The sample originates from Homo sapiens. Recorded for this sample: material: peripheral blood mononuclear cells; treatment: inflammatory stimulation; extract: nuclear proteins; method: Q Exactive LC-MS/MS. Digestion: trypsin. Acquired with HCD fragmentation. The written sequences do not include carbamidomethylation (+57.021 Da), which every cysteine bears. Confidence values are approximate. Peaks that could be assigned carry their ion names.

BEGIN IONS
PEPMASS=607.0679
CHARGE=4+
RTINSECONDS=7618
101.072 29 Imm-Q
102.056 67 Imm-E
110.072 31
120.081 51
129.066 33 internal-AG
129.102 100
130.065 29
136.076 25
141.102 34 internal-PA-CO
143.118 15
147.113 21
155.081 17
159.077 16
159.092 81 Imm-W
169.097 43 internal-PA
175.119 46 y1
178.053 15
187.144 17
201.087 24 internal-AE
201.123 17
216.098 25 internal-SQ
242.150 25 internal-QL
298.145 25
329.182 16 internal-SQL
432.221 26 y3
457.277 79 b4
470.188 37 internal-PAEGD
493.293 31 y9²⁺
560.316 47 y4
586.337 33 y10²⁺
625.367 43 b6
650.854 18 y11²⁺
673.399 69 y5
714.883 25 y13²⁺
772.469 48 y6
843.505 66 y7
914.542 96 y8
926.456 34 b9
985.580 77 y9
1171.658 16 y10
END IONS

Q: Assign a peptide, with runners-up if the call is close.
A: KSQLPAEGDAGAEWAAAVLKQER
Posterior probability: 0.99
Could also be: none